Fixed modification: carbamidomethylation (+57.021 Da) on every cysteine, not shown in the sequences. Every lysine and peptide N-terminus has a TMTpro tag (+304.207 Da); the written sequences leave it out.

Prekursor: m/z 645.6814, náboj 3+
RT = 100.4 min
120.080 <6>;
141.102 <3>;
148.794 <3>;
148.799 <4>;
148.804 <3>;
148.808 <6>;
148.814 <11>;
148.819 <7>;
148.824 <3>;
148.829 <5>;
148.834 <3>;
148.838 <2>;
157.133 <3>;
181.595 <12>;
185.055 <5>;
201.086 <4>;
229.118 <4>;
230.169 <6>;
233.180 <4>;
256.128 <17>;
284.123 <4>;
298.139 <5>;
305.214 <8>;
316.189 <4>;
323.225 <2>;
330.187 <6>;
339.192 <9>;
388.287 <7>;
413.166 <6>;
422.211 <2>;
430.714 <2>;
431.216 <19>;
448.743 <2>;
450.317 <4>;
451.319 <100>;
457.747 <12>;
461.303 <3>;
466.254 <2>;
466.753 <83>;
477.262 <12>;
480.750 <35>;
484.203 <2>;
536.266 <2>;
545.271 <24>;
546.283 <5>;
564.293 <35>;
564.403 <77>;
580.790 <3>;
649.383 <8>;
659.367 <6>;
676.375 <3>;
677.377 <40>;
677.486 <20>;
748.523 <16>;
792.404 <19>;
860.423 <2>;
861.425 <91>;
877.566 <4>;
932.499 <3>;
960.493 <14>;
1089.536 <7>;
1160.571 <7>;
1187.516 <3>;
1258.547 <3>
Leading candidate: GDSLDS(+79.97)VEALIK (0.50); GDSLDS(+79.97)VEALLK (0.50)
These differ only by I and L, which have the same mass.
Measured neutral mass: 1934.022 Da
Peak assignments, taking the likeliest candidate: 451.319: y1, 564.403: y2, 677.486: y3, 748.523: y4, 877.566: y5, 477.262: b2, 564.293: b3, 677.377: b4, 792.404: b5, 1187.516: b8, 1258.547: b9, 546.283: b3-H2O, 659.367: b4-H2O, 861.425: b6-H3PO4, 960.493: b7-H3PO4, 1089.536: b8-H3PO4, 1160.571: b9-H3PO4, 649.383: a4, 201.086: int EA, 229.118: int LD, 305.214: tag ion

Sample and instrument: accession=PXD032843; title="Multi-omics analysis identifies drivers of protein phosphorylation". Sample: Mus musculus. Sample conditions: strain: Collaborative Cross strains (mixed in multiplex); material: heart; treatment: fasted 6 hours; extract: Fe-NTA phosphopeptide enrichment; multiplexed samples: male and female mice of 58 Collaborative Cross strains plus pooled reference. Protease: trypsin. Which fragmentation method? HCD.